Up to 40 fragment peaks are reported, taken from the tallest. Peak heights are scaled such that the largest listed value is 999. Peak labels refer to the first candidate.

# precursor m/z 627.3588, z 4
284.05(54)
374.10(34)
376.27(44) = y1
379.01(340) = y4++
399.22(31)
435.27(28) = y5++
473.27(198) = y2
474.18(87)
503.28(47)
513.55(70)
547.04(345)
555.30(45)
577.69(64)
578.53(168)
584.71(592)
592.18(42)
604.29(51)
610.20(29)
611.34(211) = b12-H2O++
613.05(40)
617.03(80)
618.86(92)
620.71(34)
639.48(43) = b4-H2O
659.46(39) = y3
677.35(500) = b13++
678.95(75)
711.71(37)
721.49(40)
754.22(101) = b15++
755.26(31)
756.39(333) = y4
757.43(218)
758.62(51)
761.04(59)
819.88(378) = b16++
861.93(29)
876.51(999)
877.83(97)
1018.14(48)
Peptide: [TMT6plex]-RAEAAPAATGGGIPGMLPWPK[TMT6plex] - 90%
Mods: a TMT 6/10/11-plex tag on the N-terminus and a TMT 6/10/11-plex tag on K21
Elemental formula: C108[13C]8H186N28[15N]2O29S
Intensity explained: 38%
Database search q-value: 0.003
Protein's organism: Escherichia coli
Residues whose order the peaks leave open: R1-I13, P14-G15

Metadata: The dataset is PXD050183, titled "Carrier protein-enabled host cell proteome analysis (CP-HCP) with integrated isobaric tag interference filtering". The biological source of the sample is Escherichia coli. Sample details: strain: DH5-alpha; material: cell lysate digest; medium: LB broth. The protease here was trypsin. Acquisition details: instrument Orbitrap Fusion, fragmentation CID. The fragment scans are low resolution (about ±0.5 m/z).